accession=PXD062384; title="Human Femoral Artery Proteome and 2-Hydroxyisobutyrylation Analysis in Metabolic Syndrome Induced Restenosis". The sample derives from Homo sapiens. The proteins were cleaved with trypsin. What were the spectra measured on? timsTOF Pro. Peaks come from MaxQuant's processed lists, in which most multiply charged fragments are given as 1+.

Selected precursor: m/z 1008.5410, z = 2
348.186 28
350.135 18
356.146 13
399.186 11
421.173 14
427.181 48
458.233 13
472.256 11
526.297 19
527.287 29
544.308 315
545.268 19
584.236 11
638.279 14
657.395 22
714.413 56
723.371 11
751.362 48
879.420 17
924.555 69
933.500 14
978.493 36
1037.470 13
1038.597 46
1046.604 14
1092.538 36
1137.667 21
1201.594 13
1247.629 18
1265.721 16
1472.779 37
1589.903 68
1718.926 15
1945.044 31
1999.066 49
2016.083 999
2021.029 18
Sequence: APEEPNIQVNPLGIPVNSK
Estimated probability: 0.99
Modified residues: none
Monoisotopic mass: 2015.0688 Da
Precursor error: -0.6 ppm
From protein: Cell surface glycoprotein MUC18 (MCAM, P43121)
Protein's organism: Homo sapiens
Observed mass: 2015.067 Da
Order not fixed by the main ion series: P2-E3, P5-N6, P11-L12, P15-V16, N17-K19
Peak annotations: y3 at 348.19; y5 at 544.31; y6 at 657.40; y7 at 714.41; y9 at 924.56; y10 at 1038.60; y11 at 1137.67; y12 at 1265.72; y15 at 1589.90; y16 at 1718.93; y18 at 1945.04; b4 at 427.18; b6 at 638.28; b7 at 751.36; b8 at 879.42; b9 at 978.49; b10 at 1092.54; b14 at 1472.78; y5-H2O at 526.30; y5-NH3 at 527.29; a4 at 399.19; a7 at 723.37; p at 2016.08; PEE internal at 356.15